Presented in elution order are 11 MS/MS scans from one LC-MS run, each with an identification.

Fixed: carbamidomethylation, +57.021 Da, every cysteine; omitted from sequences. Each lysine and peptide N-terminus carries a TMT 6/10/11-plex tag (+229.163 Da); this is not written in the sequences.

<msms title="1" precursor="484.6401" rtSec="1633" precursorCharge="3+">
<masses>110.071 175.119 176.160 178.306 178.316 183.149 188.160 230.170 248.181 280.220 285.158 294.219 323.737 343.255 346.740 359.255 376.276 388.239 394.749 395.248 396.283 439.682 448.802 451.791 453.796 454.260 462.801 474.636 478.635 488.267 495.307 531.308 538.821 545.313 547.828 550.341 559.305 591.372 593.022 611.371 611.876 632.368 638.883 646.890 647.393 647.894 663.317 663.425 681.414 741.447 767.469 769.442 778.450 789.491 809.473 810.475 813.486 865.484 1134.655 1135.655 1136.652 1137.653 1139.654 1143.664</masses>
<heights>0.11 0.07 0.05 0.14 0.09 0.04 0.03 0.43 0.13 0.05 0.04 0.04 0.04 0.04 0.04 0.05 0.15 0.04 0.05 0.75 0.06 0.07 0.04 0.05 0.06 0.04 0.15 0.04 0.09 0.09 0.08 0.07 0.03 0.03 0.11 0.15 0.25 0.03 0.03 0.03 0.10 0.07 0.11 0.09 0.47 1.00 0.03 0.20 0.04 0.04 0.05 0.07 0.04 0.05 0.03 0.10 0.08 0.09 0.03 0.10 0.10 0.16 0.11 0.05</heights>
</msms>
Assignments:
mz,ion
376.276,y1
550.341,y3
663.425,y4
778.450,y5
865.484,y6
294.219,b1^2
789.491,b3
395.248,b3^2
451.791,b4^2
495.307,b5^2
538.821,b6^2
478.635,precursor-H2O^3
230.170,intact tag
Proposed peptide: KSDLSSK [0.99]

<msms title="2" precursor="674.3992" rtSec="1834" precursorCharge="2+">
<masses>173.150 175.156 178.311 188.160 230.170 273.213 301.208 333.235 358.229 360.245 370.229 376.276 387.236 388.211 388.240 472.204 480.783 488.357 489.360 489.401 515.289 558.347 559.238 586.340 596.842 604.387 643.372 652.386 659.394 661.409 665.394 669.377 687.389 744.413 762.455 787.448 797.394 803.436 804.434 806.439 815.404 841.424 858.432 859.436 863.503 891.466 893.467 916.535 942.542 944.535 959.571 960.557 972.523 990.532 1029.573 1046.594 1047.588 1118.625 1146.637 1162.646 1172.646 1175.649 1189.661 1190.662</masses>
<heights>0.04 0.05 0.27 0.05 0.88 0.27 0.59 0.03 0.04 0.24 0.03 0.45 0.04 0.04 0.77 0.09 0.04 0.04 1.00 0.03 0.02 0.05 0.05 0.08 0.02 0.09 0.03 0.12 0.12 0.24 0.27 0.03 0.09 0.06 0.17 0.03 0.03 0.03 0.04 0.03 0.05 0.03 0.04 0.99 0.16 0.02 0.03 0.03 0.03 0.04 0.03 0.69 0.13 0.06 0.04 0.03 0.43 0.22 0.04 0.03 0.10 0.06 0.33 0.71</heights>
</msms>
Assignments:
mz,ion
376.276,y1
489.360,y2
604.387,y3
661.409,y4
762.455,y5
863.503,y6
960.557,y7
480.783,y7^2
1047.588,y8
301.208,b1
388.240,b2
586.340,b4
687.389,b5
744.413,b6
859.436,b7
972.523,b8
942.542,y7-H2O
1029.573,y8-H2O
515.289,y8-H2O^2
370.229,b2-H2O
669.377,b5-H2O
841.424,b7-H2O
273.213,a1
360.245,a2
558.347,a4
659.394,a5
665.394,precursor-H2O^2
472.204,internal PTTGD
230.170,intact tag
Proposed peptide: ASPTTGDIK [0.99]

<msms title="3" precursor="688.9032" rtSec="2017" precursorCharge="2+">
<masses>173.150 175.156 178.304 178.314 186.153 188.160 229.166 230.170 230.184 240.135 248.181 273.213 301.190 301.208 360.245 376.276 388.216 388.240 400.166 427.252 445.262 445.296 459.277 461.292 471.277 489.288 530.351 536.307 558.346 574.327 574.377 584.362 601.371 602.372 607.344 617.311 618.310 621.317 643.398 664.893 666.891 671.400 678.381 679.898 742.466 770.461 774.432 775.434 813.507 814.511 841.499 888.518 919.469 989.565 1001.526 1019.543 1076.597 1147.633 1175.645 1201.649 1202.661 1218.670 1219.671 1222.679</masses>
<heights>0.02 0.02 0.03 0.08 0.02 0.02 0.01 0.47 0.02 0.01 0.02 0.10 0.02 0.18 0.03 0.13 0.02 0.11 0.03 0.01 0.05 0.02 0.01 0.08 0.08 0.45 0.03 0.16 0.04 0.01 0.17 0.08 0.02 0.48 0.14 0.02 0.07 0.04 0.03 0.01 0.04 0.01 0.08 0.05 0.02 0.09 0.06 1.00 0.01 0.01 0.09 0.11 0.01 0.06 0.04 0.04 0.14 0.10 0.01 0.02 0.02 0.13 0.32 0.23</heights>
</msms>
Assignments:
mz,ion
376.276,y1
536.307,y2
607.344,y3
678.381,y4
775.434,y5
888.518,y6
989.565,y7
1076.597,y8
301.208,b1
388.240,b2
489.288,b3
602.372,b4
770.461,b6
841.499,b7
1001.526,b8
471.277,b3-H2O
584.362,b4-H2O
273.213,a1
360.245,a2
461.292,a3
574.377,a4
742.466,a6
813.507,a7
679.898,precursor-H2O^2
240.135,internal PAA
400.166,internal PAAC
230.170,intact tag
814.511,a7 iso1
Proposed peptide: ASTLPAACK [0.99]

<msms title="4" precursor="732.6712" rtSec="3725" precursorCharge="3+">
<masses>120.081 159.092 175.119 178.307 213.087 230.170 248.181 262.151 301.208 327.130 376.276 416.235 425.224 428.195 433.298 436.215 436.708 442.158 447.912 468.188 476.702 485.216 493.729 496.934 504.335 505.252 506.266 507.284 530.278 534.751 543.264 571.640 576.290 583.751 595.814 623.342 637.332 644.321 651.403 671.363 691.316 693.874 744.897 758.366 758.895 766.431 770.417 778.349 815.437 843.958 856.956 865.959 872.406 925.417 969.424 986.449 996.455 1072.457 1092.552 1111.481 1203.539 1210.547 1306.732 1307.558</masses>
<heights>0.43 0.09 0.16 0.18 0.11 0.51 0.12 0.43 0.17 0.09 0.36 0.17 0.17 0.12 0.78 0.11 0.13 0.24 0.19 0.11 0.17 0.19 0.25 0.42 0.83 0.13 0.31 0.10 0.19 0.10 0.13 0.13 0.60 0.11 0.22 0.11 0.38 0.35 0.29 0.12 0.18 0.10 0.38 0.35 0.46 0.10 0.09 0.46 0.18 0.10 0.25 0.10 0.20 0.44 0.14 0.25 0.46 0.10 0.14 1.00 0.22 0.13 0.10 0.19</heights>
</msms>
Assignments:
mz,ion
175.119,y1
262.151,y2
505.252,y4
576.290,y5
691.316,y6
778.349,y7
925.417,y8
996.455,y9
1111.481,y10
1210.547,y11
301.208,b1
416.235,b2
530.278,b3
644.321,b4
758.366,b5
872.406,b6
986.449,b7
1307.558,y12-NH3
969.424,b7-NH3
120.081,imm F
159.092,imm W
230.170,intact tag
Proposed peptide: ADNNNNNVDAFSDAGWSR [0.99]
Likely interfering peptide: YMVFACSDSR, charge 2, m/z 732.84; its peaks: b3 623.342, b4 770.417, y9 1072.457, b8 1203.539

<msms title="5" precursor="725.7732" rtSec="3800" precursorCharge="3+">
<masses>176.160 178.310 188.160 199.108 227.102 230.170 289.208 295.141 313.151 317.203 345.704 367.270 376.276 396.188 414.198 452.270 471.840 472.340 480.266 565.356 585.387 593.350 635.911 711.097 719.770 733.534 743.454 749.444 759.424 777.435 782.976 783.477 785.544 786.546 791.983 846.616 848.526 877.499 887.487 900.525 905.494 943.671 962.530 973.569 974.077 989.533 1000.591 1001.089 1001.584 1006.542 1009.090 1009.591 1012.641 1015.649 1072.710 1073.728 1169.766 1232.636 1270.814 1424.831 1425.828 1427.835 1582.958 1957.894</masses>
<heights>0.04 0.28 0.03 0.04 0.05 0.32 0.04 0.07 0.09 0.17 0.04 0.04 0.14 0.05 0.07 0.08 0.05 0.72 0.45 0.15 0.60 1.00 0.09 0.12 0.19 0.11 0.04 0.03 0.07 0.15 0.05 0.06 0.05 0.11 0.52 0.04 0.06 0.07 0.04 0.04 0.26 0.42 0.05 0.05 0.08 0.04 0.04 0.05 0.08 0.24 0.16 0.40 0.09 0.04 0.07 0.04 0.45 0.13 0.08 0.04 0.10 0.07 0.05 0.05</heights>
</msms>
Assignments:
mz,ion
376.276,y1
733.534,y2
367.270,y2^2
846.616,y3
943.671,y4
472.340,y4^2
1072.710,y5
1169.766,y6
585.387,y6^2
1270.814,y7
635.911,y7^2
743.454,y9^2
1582.958,y10
791.983,y10^2
848.526,y11^2
317.203,b1
480.266,b2
593.350,b3
777.435,b5
905.494,b6
1006.542,b7
1232.636,b9
900.525,b12^2
782.976,y10-H2O^2
783.477,y10-NH3^2
759.424,b5-H2O
887.487,b6-H2O
289.208,a1
452.270,a2
565.356,a3
749.444,a5
877.499,a6
719.770,precursor-H2O^3
199.108,internal TP
227.102,internal PE
295.141,internal PSQ-H2O
313.151,internal PSQ
414.198,internal PSQT
230.170,intact tag
Proposed peptide: SYLPSQTPEPLKK [0.99]

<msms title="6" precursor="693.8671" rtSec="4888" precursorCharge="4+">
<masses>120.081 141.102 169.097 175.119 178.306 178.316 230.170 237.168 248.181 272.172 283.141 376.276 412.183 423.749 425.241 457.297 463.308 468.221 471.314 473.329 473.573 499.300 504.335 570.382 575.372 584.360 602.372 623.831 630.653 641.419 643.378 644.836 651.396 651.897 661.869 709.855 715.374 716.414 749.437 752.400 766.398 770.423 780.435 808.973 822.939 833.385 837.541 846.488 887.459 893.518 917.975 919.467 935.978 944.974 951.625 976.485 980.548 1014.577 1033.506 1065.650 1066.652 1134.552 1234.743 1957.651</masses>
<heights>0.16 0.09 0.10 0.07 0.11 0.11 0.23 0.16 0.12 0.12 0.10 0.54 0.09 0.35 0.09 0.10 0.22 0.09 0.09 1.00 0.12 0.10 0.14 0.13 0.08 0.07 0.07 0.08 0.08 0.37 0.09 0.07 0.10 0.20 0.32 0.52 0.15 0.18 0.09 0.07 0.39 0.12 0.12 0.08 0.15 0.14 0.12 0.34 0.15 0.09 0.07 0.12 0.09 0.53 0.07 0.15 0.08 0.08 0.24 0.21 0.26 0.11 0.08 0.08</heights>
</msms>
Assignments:
mz,ion
376.276,y1
473.329,y2
237.168,y2^2
602.372,y3
716.414,y4
457.297,b2
643.378,b3
780.435,b4
893.518,b5
980.548,b6
623.831,b8^2
709.855,b10^2
473.573,b10^3
766.398,b11^2
822.939,b12^2
887.459,b13^2
944.974,b14^2
584.360,y3-H2O
770.423,y5-NH3
141.102,internal PA-CO
169.097,internal PA
283.141,internal PAN
412.183,internal PANE
230.170,intact tag
Proposed peptide: NLWHLSHEGDLLEDPANEPK [0.99]
Likely interfering peptide: INIAPVLDPAPSSAQK, charge 3, m/z 693.75; its peaks: y2 504.335, b3 570.382, y3 575.372, b4 641.419, y5 749.437, b6 837.541, y6 846.488, y8 1014.577, b8 1065.650

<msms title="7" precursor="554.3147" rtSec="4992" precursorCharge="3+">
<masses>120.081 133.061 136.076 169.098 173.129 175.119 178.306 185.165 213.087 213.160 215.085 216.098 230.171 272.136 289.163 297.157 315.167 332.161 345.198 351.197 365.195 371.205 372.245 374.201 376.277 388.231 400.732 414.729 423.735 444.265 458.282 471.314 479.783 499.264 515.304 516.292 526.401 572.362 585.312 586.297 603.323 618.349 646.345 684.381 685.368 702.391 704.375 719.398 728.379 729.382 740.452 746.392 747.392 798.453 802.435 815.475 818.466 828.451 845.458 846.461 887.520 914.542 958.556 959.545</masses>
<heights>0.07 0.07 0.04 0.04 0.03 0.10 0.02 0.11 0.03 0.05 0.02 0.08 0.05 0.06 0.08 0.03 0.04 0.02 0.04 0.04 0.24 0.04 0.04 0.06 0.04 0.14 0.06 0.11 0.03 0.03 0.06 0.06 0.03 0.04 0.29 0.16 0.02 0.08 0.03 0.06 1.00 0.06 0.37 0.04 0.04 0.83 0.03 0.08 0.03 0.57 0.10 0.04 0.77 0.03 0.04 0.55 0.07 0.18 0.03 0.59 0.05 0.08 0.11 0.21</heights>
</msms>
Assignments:
mz,ion
175.119,y1
289.163,y2
388.231,y3
516.292,y4
603.323,y5
702.391,y6
815.475,y7
914.542,y8
345.198,b1
458.282,b2
515.304,b3
646.345,b4
747.392,b5
846.461,b6
959.545,b7
272.136,y2-NH3
371.205,y3-NH3
499.264,y4-NH3
585.312,y5-H2O
586.297,y5-NH3
684.381,y6-H2O
685.368,y6-NH3
798.453,y7-NH3
729.382,b5-H2O
828.451,b6-H2O
618.349,a4
719.398,a5
818.466,a6
185.165,internal VL-CO
213.160,internal VL
216.098,internal SQ
297.157,internal VSQ-H2O
315.167,internal VSQ
230.171,intact tag
Proposed peptide: DLGMTVLVSQVNR [0.99]

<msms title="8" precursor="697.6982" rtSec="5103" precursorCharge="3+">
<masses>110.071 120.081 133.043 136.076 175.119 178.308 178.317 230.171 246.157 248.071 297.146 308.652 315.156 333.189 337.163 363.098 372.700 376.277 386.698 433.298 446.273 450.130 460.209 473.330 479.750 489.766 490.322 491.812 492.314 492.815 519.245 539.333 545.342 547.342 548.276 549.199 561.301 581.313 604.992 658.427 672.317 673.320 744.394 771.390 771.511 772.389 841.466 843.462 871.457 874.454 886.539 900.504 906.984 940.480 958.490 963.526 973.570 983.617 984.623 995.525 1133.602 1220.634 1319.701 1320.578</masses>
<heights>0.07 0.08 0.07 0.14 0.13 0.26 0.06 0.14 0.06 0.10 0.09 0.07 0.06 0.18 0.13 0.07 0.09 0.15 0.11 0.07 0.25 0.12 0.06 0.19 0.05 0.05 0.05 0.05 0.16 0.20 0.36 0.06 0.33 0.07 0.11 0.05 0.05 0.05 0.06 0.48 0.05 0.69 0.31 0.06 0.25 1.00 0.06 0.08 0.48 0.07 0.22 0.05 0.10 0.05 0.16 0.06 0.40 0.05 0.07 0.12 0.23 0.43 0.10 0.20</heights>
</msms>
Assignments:
mz,ion
175.119,y1
246.157,y2
333.189,y3
446.273,y4
545.342,y5
658.427,y6
771.511,y7
886.539,y8
973.570,y9
1133.602,y10
1220.634,y11
1319.701,y12
519.245,b2
673.320,b4
772.389,b5
871.457,b6
958.490,b7
1320.578,b10
940.480,b7-H2O
744.394,a5
843.462,a6
248.071,internal SC
363.098,internal CSD
450.130,internal SCSD
133.043,imm C(cam)
230.171,intact tag
Proposed peptide: ECPGVVSCSDILVLSAR [0.99]

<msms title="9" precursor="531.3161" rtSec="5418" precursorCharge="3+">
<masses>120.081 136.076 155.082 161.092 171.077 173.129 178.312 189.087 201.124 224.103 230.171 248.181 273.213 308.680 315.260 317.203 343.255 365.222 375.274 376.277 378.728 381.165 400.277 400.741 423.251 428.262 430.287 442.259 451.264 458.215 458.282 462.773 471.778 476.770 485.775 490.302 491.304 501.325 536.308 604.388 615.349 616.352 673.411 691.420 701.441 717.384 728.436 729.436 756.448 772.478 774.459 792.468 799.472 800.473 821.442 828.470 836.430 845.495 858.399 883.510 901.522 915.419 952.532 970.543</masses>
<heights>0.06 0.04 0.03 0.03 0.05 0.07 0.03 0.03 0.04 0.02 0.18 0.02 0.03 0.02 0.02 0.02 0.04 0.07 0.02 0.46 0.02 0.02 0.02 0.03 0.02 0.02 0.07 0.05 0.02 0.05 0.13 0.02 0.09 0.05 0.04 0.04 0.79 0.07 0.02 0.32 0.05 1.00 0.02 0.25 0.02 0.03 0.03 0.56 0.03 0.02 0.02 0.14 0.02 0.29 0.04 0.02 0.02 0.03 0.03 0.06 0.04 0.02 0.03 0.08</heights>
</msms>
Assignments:
mz,ion
376.277,y1
491.304,y2
604.388,y3
691.420,y4
792.468,y5
317.203,b1
430.287,b2
501.325,b3
616.352,b4
729.436,b5
800.473,b6
901.522,b7
673.411,y4-H2O
774.459,y5-H2O
845.495,y6-H2O
423.251,y6-H2O^2
883.510,b7-H2O
970.543,b8-H2O
701.441,a5
772.478,a6
161.092,internal TS-CO
171.077,internal TS-H2O
173.129,internal SL-CO
189.087,internal TS
201.124,internal SL
230.171,intact tag
Proposed peptide: SLADLATSLDK [0.99]

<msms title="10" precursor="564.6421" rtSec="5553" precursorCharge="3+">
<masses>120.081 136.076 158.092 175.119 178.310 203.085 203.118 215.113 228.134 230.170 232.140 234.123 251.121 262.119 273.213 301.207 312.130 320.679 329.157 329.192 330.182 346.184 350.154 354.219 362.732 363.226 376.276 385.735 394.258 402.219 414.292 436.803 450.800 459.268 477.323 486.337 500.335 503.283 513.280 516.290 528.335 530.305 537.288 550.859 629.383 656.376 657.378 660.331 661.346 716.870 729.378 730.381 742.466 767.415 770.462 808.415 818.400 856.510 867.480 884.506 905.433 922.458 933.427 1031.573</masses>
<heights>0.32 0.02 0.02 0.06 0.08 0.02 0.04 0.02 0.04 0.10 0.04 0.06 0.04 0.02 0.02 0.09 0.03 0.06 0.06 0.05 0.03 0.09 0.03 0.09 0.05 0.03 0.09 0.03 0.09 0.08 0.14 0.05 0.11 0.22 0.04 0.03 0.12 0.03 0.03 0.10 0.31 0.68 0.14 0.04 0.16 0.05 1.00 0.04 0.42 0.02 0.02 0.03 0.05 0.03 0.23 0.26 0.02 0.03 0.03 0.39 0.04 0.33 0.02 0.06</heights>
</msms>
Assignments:
mz,ion
175.119,y1
232.140,y2
346.184,y3
459.268,y4
530.305,y5
661.346,y6
808.415,y7
922.458,y8
301.207,b1
414.292,b2
528.335,b3
657.378,b4
770.462,b5
884.506,b6
1031.573,b7
158.092,y1-NH3
215.113,y2-NH3
329.157,y3-NH3
513.280,y5-NH3
905.433,y8-NH3
867.480,b6-NH3
273.213,a1
500.335,a3
629.383,a4
742.466,a5
856.510,a6
203.085,internal MA
228.134,internal LN
234.123,internal NF-CO
262.119,internal NF
350.154,internal FMA
120.081,imm F
230.170,intact tag
Proposed peptide: ALNELNFMALNGR [0.99]

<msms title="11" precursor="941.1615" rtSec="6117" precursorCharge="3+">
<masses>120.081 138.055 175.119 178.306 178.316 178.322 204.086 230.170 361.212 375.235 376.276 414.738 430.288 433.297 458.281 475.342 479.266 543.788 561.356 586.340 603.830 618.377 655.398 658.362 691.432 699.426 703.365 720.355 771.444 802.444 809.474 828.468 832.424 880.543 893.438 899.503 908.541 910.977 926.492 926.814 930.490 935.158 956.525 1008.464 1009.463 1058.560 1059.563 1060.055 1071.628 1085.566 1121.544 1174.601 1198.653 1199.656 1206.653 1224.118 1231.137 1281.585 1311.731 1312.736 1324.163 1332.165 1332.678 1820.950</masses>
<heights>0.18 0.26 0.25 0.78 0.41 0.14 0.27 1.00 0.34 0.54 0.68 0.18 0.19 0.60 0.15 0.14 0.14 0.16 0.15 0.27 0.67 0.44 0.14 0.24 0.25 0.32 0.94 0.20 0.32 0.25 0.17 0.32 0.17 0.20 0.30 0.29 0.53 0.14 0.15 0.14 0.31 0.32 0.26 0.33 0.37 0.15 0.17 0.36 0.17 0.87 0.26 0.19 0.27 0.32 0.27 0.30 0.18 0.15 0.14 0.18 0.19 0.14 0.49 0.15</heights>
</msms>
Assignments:
mz,ion
175.119,y1
375.235,y3
720.355,y6
1206.653,y8
603.830,y8^2
1820.950,y14
910.977,y14^2
1060.055,y17^2
1174.601,y19^2
1231.137,y20^2
361.212,b1
703.365,b4
802.444,b5
930.490,b6
1058.560,b8
1224.118,b18^2
1324.163,b20^2
935.158,precursor-H2O^3
230.170,intact tag
1059.563,b8 iso1
Proposed peptide: MLNDVQAGLTEVDKETEDLSR [0.99]
Likely interfering peptide: AVEELGAGEILLNCIDCDGQGK, charge 3, m/z 940.48; its peaks: y1 376.276, y2 433.297, y3 561.356, y4 618.377, b4 658.362, b5 771.444, b6 828.468, y6 893.438, b7 899.503, b8 956.525, y7 1008.464, b9 1085.566, y8 1121.544, b10 1198.653, y9 1281.585, b11 1311.731

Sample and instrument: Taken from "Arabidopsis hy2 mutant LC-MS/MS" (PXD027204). The sample analysed here came from Arabidopsis thaliana. Recorded for this sample: strain: Col-4; material: seedlings; genotype: wild type; medium: half-strength Murashige and Skoog, 1% sucrose, agar; fraction: 5. Proteins were subjected to digestion with trypsin. Fragmentation: HCD; instrument: Orbitrap Fusion Lumos.